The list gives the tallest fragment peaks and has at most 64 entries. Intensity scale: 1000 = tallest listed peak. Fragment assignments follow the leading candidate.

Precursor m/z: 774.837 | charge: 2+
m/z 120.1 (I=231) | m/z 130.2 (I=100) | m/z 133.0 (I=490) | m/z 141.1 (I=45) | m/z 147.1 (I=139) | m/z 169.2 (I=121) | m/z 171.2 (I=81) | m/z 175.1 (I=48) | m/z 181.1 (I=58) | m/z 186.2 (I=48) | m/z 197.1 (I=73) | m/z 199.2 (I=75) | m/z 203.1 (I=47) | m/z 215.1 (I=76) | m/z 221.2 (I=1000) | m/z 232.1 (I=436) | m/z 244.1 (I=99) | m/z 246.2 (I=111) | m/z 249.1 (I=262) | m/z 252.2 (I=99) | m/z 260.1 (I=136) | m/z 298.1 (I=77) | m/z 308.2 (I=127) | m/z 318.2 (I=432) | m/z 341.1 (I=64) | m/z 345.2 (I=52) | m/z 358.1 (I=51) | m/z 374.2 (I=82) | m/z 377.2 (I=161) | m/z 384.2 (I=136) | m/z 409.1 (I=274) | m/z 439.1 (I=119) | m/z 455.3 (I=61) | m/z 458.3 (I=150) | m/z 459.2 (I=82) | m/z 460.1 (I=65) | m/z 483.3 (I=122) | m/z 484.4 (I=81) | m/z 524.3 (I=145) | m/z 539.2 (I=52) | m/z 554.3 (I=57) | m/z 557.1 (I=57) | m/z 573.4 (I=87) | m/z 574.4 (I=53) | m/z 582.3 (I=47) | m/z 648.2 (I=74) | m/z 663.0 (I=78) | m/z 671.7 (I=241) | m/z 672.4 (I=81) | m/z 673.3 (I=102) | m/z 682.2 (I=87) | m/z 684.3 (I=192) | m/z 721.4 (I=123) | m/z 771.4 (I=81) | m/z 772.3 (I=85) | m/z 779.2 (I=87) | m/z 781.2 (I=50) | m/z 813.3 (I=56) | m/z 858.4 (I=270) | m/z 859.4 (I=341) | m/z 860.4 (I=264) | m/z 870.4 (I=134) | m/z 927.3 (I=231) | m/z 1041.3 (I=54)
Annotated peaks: imm F (120.1), y1-NH3+ (130.2), y1+ (147.1), a2+ (221.2), y2+ (246.2), b2+ (249.1), y3+ (377.2), b3+ (409.1), y8-H2O++ (455.3), y4+ (524.3), y5+ (684.3), y6+ (813.3), y7+ (870.4), y8+ (927.3), y9+ (1041.3)
Rank 1: TFC(cam)VNGGEC(cam)FMVK - secure
Mods: carbamidomethylation on C3 and carbamidomethylation on C9
Theoretical neutral mass: 1547.6571 Da
Bond coverage: 11 of 12
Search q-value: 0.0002
Observed mass: 1547.659 Da
Residues whose order the peaks leave open: T1-F2

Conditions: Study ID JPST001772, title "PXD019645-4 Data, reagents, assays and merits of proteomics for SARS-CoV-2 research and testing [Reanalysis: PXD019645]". Digestion: trypsin. The spectra were recorded on Orbitrap Fusion Lumos. Fragment tolerance: 0.5 m/z.